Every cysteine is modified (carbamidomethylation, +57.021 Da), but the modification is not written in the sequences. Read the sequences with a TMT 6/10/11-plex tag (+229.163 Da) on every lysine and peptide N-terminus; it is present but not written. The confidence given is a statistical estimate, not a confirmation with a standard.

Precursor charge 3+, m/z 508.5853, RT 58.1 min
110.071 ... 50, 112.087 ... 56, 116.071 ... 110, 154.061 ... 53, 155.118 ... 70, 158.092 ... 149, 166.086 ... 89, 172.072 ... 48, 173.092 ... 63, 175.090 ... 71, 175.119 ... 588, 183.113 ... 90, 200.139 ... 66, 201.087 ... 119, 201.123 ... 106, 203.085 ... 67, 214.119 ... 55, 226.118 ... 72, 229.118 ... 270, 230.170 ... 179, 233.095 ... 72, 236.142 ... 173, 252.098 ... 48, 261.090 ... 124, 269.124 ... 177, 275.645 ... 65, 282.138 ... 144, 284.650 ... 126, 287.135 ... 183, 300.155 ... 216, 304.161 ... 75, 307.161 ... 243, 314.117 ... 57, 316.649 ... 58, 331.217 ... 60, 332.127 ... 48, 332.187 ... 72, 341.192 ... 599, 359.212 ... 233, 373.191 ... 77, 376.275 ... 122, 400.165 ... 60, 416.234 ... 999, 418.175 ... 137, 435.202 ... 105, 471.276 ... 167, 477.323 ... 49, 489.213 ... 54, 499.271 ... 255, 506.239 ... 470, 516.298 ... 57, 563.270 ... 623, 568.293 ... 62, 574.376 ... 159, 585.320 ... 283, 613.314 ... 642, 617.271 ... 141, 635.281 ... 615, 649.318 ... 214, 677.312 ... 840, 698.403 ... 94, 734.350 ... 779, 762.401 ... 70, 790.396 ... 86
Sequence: EGM[+15.9949]NIVEAMER (prob. 99%)
Modified residues: oxidation on M3 | Elemental formula: C59[13C]4H107N16[15N]O22S2 | Precursor mass error: +1.2 ppm | Intensity explained: 71% | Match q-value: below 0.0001 | Taxon: Homo sapiens | Precursor neutral mass: 1522.734 Da | Residues whose order the peaks leave open: none
Fragment matches:
112.087  R-NH3 immonium
158.092  y1-NH3
173.092  int EA-CO
175.090  int AM-CO
175.119  y1
201.087  int EA
201.123  int VE-CO
203.085  int AM
229.118  int VE
230.170  whole tag
233.095  int ME-CO
261.090  int ME
287.135  y2-NH3
300.155  int VEA
304.161  y2
314.117  int EAM-H2O
331.217  a1
332.127  int EAM
359.212  b1
416.234  b2
418.175  y3-NH3
435.202  y3
489.213  y4-NH3
499.271  b3-CH4SO
506.239  y4
563.270  b3
613.314  b4-CH4SO
617.271  y5-H2O
635.281  y5
649.318  a4
677.312  b4
734.350  y6
762.401  a5
790.396  b5

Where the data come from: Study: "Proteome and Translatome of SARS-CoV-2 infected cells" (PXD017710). Material from Homo sapiens was analysed. The sample: run type: fraction series; material: cells; fraction: 3. Peptides were generated by digestion with trypsin. Acquired on Q Exactive HF with HCD.